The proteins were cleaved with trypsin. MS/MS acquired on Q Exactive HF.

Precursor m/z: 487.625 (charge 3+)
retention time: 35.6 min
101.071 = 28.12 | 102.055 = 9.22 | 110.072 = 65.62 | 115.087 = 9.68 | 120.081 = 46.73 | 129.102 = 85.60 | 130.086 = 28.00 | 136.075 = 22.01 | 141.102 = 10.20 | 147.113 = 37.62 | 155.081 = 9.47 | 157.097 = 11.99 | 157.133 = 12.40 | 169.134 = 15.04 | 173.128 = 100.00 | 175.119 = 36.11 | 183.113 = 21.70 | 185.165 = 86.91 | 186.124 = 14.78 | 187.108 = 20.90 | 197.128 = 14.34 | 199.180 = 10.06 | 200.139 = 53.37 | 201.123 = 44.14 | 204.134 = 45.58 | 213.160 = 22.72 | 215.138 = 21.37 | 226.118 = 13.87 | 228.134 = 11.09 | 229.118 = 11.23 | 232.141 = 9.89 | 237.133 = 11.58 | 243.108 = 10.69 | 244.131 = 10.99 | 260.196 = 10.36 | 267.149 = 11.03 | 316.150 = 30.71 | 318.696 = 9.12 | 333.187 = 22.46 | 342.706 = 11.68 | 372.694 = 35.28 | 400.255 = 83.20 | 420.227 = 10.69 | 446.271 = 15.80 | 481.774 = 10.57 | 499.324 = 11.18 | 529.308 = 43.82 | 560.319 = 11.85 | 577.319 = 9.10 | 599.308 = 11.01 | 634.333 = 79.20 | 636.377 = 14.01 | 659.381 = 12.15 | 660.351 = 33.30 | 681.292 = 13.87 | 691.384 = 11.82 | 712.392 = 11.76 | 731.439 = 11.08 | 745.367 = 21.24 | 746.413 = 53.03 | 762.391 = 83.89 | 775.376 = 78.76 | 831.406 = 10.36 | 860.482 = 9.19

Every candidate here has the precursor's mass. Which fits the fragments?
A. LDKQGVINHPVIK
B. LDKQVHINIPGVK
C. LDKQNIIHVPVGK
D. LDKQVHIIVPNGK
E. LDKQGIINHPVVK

It is C, LDKQNIIHVPVGK. Compare the matched b and y ions: 3 for A, 3 for B, 9 for C, 3 for D and 3 for E.

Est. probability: 99%
Fragment ions: 147.11: y1 | 204.13: y2 | 400.26: y4 | 499.32: y5 | 636.38: y6 | 318.70: y6++ | 229.12: b2 | 712.39: b6 | 481.77: b8++ | 129.10: y1-H2O | 130.09: y1-NH3 | 186.12: y2-H2O | 187.11: y2-NH3 | 201.12: a2 | 101.07: imm Q | 110.07: imm H